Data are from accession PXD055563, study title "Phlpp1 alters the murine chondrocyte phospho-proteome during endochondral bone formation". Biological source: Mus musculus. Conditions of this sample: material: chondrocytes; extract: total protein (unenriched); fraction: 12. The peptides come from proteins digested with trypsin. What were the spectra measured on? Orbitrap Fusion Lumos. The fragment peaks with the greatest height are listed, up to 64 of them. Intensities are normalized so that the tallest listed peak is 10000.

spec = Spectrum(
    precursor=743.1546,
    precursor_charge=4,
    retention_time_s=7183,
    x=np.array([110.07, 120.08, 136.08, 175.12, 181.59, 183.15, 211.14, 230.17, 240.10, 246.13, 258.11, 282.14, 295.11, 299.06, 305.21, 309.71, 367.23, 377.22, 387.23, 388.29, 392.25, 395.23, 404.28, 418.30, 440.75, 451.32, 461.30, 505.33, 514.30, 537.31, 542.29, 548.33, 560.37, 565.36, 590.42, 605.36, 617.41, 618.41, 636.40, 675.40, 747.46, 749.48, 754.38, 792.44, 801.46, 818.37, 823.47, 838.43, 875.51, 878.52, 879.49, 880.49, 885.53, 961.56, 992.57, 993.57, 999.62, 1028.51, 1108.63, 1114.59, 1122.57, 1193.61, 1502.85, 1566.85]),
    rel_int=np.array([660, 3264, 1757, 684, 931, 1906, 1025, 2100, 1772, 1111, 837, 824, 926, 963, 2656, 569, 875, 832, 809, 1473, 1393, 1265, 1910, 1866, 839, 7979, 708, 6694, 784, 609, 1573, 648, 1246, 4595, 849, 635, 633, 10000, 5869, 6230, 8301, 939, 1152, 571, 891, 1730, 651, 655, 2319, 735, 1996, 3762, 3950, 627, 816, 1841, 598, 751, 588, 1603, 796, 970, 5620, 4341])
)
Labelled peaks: 120.08 = Imm-F, 183.15 = int PL-CO, 211.14 = int PL, 240.10 = int EQ-H2O, 258.11 = int EQ, 282.14 = int PPS, 305.21 = tag ion, 392.25 = b1, 395.23 = int LPPS, 451.32 = y1, 505.33 = b2, 542.29 = int PPSIF, 548.33 = y2-NH3, 565.36 = y2, 590.42 = a3, 605.36 = int PLPPSI, 618.41 = b3, 636.40 = y3, 747.46 = b4, 749.48 = y4, 875.51 = b5, 878.52 = y5, 880.49 = y13-NH3++, 961.56 = y6-CH4SO, 1108.63 = y7-CH4SO, 1122.57 = b7, 1193.61 = b8, 1502.85 = y11-CH4SO, 1566.85 = y11
Sequence: (+304.21)-SLIEQC(+57.02)SAPLPPSIFM(+15.99)ELANK(+304.21) [0.99]
Formula: C120[13C]14H219N27[15N]4O39S2
Cleavages seen: 13 of 20
Source protein: Farnesyl pyrophosphate synthase (Fdps, Q920E5)
Precursor neutral mass: 2968.589 Da